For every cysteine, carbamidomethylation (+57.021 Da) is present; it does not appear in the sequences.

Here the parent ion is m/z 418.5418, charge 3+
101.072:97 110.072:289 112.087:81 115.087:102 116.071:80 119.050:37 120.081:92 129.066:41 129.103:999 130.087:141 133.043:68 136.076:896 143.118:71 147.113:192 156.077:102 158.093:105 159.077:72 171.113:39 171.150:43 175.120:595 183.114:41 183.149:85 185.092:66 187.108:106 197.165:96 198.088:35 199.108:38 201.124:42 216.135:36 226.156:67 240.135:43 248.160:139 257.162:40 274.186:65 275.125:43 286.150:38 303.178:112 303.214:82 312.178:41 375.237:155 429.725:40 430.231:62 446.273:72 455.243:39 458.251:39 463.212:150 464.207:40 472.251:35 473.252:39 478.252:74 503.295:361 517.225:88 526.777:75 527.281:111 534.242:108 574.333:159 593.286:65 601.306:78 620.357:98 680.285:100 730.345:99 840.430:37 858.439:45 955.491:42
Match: KTDDGYAGATVR - 0.99
Formula: C52H84N16O20
Calculated monoisotopic mass: 1252.6048 Da
Matched intensity: 36%
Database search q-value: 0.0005
Species: Neurospora crassa
Precursor neutral mass: 1252.604 Da
Residues whose order the peaks leave open: K1-G5
Assigned peaks: y1+ +R at 175.120, y2+ +V at 274.186, y3+ +T at 375.237, y4+ +A at 446.273, y5+ +G at 503.295, y6+ +A at 574.333, b5+ at 517.225, b6+ +Y at 680.285, y1-NH3+ at 158.093, y2-NH3+ at 257.162, R-NH3 immonium at 112.087, Y immonium at 136.076

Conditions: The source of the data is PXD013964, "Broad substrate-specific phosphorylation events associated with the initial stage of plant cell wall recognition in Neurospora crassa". Sample origin: Neurospora crassa. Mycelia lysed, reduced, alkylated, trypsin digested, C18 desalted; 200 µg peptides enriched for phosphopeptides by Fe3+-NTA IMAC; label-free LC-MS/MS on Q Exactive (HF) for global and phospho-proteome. The sample: strain: FGSC 2489; genotype: wild type; medium: Vogel's salts, pre-grown on 2% sucrose; treatment: D-xylose; dose: 2 mM; time: 2 minute. Cleaved with trypsin.